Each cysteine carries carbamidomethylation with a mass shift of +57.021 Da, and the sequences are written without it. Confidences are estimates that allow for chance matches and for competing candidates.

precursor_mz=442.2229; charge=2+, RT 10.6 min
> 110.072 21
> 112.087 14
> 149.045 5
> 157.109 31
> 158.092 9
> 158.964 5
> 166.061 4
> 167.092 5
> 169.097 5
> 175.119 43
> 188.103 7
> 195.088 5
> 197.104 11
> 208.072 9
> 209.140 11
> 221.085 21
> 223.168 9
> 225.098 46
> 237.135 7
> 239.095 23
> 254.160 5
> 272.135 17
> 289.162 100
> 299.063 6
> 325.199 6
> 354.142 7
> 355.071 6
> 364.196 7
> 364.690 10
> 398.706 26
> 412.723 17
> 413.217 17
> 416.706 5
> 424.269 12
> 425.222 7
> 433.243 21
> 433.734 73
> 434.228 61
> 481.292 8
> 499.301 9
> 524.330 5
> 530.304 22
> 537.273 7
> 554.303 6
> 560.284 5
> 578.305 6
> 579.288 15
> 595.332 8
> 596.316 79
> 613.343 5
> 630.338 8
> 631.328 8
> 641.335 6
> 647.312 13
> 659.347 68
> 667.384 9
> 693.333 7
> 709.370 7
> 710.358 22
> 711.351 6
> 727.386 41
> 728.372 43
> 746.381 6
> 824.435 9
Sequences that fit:
1. SHENQLR - good
Modifications: none
Elemental formula: C35H58N14O13
Calculated mass: 882.4308 Da
Mass error: +0.5 ppm
Intensity explained: 27%
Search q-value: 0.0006
From protein: Ubiquinol-cytochrome c reductase iron-sulfur subunit (VC_0573, Q9KUE8)
Protein positions: 87-93
Protein's organism: Vibrio cholerae
Precursor neutral mass: 882.431 Da
Assigned peaks: 175.119 y1 +R | 530.304 y4 +NQL | 659.347 y5 +E | 398.706 y6(2+) +H | 225.098 b2 +SH | 354.142 b3 +E | 157.109 y1-18 | 158.092 y1-17 | 641.335 y5-18 | 197.104 a2 | 110.072 H immonium | 112.087 R-17 immonium
Probable co-eluting peptide: RPAVGNNR/2 at m/z 442.25, with 254.160 b2 | 289.162 y2 | 325.199 b3 | 424.269 b4 | 481.292 b5 | 595.332 b6 | 709.370 b7 | 727.386 y7

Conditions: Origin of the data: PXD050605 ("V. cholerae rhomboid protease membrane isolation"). Biological source: Vibrio cholerae O1 biovar El Tor str. N16961. Experimental condition: strain: N16961; material: membrane fraction; fraction: gel band 10. The enzyme used for digestion was trypsin. What were the spectra measured on? Orbitrap Fusion Lumos.